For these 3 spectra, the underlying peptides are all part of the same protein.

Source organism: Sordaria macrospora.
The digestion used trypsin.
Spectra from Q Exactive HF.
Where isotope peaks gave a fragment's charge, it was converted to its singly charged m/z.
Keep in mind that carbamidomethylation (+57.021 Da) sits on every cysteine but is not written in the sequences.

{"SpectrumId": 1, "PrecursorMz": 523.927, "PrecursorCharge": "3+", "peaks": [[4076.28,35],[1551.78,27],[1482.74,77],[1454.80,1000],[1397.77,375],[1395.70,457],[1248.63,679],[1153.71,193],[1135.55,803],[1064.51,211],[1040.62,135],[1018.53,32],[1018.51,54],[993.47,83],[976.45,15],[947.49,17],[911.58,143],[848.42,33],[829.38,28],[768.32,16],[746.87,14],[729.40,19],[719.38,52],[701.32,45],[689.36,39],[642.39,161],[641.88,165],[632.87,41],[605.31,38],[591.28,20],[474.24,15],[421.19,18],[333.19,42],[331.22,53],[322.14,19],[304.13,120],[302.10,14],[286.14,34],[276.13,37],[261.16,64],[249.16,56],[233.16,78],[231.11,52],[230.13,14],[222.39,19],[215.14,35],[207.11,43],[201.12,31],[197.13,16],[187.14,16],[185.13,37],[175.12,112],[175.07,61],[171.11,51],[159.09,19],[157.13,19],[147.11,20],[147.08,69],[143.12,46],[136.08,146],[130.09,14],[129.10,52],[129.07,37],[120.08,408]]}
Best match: SSFLAAFQEEERR - 99%
Fragment matches:
- 1135.55: y9
- 1248.63: y10
- 1395.70: y11
- 120.08: imm F
- 1064.51: y8
- 304.13: b3-H2O
- 175.12: y1
- 993.47: y7
- 233.16: int(FL-CO)
- 1482.74: y12
- 147.08: a2
- 261.16: int(FL)
- 175.07: b2
- 331.22: y2
- 701.32: y5-NH3
- 185.13: int(LA)
- 276.13: int(FQ)
- 829.38: y6-NH3
- 157.13: int(LA-CO)
- 322.14: b3
- 976.45: y7-NH3

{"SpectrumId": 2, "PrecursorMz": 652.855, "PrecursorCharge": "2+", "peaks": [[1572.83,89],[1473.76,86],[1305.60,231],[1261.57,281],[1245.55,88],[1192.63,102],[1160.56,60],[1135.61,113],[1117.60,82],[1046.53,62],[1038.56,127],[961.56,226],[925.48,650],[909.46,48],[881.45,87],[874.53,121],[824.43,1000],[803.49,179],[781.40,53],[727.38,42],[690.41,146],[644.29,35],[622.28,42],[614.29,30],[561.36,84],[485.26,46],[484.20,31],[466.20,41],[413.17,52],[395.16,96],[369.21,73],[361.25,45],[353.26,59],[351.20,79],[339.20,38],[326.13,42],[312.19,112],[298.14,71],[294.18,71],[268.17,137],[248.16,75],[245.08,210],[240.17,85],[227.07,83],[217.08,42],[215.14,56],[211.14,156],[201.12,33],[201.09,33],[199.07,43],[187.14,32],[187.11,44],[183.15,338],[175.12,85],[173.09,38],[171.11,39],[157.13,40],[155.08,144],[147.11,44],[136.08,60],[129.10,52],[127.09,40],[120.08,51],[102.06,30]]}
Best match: EDVSALESLITK - 90%
Fragment matches:
- 961.56: y9
- 245.08: b2
- 803.49: y7
- 690.41: y6
- 874.53: y8
- 561.36: y5
- 227.07: b2-H2O
- 248.16: y2
- 129.10: y1-H2O
- 413.17: b4-H2O
- 361.25: y3
- 147.11: y1
- 217.08: a2
- 326.13: b3-H2O
- 484.20: b5-H2O
- 102.06: a1

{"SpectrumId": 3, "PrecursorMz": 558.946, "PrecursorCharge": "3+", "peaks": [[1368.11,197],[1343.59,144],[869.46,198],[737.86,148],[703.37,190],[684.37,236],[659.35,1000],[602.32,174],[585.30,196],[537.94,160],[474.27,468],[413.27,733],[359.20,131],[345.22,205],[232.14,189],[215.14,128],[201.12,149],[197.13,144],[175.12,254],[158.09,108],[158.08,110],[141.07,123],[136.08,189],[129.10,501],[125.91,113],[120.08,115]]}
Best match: ELRGEVQGM[+15.9949]GQEIGR - 99%
Fragment matches:
- 659.35: y6
- 474.27: y4
- 175.12: y1
- 684.37: b6
- 345.22: y3
- 585.30: b5
- 232.14: y2
- 602.32: y5
- 215.14: a2
- 158.09: y1-NH3

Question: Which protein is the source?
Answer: Transport protein USO1 (SMACR_09359, A0A8S8ZFR5).